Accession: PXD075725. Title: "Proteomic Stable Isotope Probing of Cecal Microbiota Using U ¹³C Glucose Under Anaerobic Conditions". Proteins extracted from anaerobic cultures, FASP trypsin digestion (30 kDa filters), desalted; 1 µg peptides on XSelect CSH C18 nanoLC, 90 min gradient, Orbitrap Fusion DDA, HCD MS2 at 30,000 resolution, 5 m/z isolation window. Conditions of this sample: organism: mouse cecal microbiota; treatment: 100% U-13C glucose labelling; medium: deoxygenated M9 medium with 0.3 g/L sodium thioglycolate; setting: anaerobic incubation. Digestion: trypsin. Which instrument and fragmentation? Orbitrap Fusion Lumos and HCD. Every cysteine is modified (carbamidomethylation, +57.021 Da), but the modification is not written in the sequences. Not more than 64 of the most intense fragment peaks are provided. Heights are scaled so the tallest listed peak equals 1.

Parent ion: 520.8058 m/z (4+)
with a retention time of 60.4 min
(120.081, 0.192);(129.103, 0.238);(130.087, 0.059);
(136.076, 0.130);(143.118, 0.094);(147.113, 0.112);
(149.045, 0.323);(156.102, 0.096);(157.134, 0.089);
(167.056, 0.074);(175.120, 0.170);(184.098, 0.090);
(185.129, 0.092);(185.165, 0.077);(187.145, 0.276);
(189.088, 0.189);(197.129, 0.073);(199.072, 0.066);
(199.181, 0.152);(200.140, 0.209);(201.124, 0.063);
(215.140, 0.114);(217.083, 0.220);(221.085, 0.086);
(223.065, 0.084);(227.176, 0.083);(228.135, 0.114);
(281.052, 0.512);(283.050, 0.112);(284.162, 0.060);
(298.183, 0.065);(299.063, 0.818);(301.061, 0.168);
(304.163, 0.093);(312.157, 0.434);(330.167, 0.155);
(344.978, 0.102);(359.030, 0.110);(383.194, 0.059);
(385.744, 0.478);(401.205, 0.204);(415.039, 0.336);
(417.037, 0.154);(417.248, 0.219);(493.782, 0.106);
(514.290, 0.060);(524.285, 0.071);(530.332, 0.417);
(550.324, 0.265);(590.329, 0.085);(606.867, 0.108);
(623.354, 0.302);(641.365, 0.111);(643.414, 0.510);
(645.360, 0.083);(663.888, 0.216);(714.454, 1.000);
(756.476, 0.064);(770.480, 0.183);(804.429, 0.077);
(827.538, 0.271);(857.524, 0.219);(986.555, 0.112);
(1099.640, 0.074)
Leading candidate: EAVKNVLNILTDPKEGVIK
Match confidence: 0.90
Formula: C93H162N24O29; Calculated monoisotopic mass: 2079.1940 Da; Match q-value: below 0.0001; Order not fixed by the main ion series: E1-V6, T11-D12, P13-I18
Marked peaks:
y1+: 147.113
y7+: 770.480
y7++: 385.744
y9+: 986.555
y9++: 493.782
y10+: 1099.640
y10++: 550.324
y11++: 606.867
y12++: 663.888
b6+: 641.365
y1-H2O+: 129.103
y1-NH3+: 130.087
b5-H2O+: 524.285
b6-H2O+: 623.354